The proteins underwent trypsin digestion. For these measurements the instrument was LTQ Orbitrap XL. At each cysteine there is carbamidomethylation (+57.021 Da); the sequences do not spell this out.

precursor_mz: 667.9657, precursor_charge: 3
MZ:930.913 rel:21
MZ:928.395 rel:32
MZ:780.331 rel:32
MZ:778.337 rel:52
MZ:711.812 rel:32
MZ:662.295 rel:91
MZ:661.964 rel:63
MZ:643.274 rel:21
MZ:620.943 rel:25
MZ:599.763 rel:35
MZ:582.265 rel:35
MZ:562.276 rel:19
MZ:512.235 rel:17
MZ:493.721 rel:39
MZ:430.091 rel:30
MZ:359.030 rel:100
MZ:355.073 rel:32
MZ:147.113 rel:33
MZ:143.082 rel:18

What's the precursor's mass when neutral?
Applying (m/z − 1.00728) × 3 yields 2000.875 Da.

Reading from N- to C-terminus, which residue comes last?
K, lysine.

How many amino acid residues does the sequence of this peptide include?
The peptide has 18 residues.

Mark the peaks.
y1 147.113, y4 512.235, y6 778.337, y8^2 493.721, y10^2 599.763, y11^2 643.274, y12^2 711.812, y13^2 780.331, y15^3 582.265, b2 143.082, b17^2 928.395, b6-18 562.276, precursor-18^3 661.964, precursor-17^3 662.295

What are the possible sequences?
AADGKHHSPDHAHEYSDK, probability 99%